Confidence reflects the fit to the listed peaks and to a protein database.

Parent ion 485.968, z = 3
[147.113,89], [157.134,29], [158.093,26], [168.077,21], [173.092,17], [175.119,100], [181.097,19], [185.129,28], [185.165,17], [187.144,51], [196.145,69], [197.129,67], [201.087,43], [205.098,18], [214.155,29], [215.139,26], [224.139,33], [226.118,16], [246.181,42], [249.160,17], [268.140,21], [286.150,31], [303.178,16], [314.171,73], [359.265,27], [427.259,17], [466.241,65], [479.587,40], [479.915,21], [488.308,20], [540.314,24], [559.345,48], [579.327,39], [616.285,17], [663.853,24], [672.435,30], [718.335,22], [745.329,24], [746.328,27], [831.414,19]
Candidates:
1) QIKKQSALAELVK (99%)
Mods: none | Elemental formula: C65H118N18O19 | Calculated monoisotopic mass: 1454.8821 Da | From protein: Albumin (ALB, P35747) | Residues: 545-557
Matched peaks: 147.113 y1 +K; 246.181 y2 +V; 359.265 y3 +L; 488.308 y4 +E; 559.345 y5 +A; 672.435 y6 +L; 224.139 b2-H2O; 540.314 b10-H2O(2+); 214.155 a2; 314.171 LAE internal

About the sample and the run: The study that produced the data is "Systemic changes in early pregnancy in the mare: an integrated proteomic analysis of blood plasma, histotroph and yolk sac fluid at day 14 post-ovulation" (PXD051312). Sample: Equus caballus. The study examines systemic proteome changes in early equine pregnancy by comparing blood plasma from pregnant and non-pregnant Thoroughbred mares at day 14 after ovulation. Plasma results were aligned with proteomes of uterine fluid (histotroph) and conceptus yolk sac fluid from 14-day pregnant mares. Proteins were subjected to digestion with trypsin. Tandem mass spectra were obtained by HCD.